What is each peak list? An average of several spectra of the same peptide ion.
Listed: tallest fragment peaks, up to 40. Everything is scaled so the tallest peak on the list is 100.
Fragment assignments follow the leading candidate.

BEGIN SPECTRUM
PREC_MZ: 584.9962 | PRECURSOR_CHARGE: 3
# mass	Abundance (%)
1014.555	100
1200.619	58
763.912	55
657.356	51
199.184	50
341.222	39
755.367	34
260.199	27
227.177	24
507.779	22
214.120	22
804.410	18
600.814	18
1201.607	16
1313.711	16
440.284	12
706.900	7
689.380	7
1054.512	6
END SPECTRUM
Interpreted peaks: 260.199 -> y(2) +IK, 689.380 -> y(6), 804.410 -> y(7) +D, 1014.555 -> y(9) +PI, 507.779 -> y(9) 2+, 1200.619 -> y(11) +GE, 600.814 -> y(11) 2+, 1313.711 -> y(12) +I, 657.356 -> y(12) 2+, 706.900 -> y(13) 2+ +V, 763.912 -> y(14) 2+ +N, 227.177 -> b(2) +II, 341.222 -> b(3) +N, 440.284 -> b(4) +V, 199.184 -> a(2), 214.120 -> internal NV, 1201.607 -> y(11) 13C
Best match: IINVIGEPIDEKGDIK - 0.99
Mods: none | Explained intensity: 93% | Taxon: Zea mays

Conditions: The sample under study is from Zea mays. The experiment used CID for fragmentation.